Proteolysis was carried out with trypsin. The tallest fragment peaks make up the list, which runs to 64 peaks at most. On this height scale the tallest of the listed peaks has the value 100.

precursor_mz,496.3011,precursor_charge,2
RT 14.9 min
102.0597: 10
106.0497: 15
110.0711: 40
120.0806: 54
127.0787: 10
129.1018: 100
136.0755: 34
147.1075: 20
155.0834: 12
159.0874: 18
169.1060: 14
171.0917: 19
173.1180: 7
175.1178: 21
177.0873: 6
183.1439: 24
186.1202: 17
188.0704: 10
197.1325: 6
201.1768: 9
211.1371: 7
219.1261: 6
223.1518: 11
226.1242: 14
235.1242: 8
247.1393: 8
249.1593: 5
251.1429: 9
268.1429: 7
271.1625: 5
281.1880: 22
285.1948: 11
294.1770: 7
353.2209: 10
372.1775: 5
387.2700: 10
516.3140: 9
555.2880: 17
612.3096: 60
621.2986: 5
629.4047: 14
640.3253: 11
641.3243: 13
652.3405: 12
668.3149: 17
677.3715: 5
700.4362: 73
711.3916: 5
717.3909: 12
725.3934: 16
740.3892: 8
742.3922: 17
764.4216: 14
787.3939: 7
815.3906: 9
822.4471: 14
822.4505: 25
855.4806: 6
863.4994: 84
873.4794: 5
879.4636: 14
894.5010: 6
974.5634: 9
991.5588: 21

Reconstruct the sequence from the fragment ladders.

A precursor at m/z 496.3011 with charge 2+ means a neutral mass of 990.588 Da.

y ions in order from the C-terminus, measured from water plus a proton (19.018):
y1 175.1178: +156.1000 = R
y3 387.2700: +212.1522 = a gap consistent with L/I + V
y4 516.3140: +129.0440 = E
y5 629.4047: +113.0907 = L/I
y6 700.4362: +71.0315 = A
y7 863.4994: +163.0632 = Y
MH+ minus the last y ion: 128.10 = K

These singly charged ions give only part of the sequence: KYALE{212.1522}R. Read L as L or I.

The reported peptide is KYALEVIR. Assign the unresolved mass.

212.1522: VI, 212.152 by calculation
The whole peptide comes to 990.586 Da, against 990.588 measured.

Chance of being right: 0.99
Peak labels: 136.0755 -> immonium Y, 175.1178 -> y1, 387.2700 -> y3, 516.3140 -> y4, 629.4047 -> y5, 700.4362 -> y6, 863.4994 -> y7